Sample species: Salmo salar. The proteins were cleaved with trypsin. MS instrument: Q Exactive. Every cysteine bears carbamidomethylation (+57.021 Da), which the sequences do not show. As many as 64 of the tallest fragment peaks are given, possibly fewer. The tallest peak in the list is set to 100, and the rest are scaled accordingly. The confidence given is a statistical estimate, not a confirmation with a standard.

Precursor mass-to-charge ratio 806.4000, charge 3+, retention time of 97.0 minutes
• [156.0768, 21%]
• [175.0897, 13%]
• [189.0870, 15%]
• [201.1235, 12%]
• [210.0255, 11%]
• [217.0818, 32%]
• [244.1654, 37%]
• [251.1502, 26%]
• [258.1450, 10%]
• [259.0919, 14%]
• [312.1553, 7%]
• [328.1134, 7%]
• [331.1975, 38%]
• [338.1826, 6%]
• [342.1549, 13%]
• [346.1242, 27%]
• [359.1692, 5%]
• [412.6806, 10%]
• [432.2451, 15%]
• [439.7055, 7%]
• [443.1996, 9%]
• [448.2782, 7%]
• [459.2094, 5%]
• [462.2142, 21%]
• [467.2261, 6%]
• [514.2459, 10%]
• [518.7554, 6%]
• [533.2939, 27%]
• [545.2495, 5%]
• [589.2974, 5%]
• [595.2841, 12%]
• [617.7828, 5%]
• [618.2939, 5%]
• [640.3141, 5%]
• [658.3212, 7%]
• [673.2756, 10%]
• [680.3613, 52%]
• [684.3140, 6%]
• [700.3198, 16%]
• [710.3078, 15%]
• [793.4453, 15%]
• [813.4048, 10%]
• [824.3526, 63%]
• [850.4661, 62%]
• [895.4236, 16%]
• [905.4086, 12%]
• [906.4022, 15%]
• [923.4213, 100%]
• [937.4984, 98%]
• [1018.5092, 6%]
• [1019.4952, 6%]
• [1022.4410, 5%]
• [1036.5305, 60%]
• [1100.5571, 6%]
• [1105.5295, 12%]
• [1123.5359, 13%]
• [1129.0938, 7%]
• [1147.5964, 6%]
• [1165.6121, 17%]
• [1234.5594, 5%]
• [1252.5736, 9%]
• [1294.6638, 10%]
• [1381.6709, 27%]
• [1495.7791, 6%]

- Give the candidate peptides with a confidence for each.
  LHSEQDNVLSEEVSGIFTTSPK
Assignment confidence: 0.99

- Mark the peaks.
  - 189.09: internal TS
- 201.12: internal LS
- 217.08: internal SE
- 244.17: y2
- 251.15: b2
- 258.15: y5-18(2+)
- 259.09: internal EE
- 328.11: internal SEE-18
- 331.20: y3
- 338.18: b3
- 346.12: internal SEE
- 412.68: b7(2+)
- 432.25: y4
- 459.21: internal LSEE
- 462.21: b8(2+)
- 467.23: b4
- 518.76: b9(2+)
- 533.29: y5
- 595.28: b5
- 617.78: b11-18(2+)
- 680.36: y6
- 710.31: b6
- 793.45: y7
- 824.35: b7
- 850.47: y8
- 895.42: a8
- 905.41: b8-18
- 906.40: b8-17
- 923.42: b8
- 937.50: y9
- 1105.53: b10-18
- 1123.54: b10
- 1147.60: y11-18
- 1165.61: y11
- 1234.56: b11-18
- 1252.57: b11
- 1294.66: y12

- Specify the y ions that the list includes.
  y2, y3, y4, y5, y6, y7, y8, y9, y11 and y12.

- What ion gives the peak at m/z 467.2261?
  That's b4 at m/z 467.2261, in other words the first 4 residues (LHSE), charge 1+.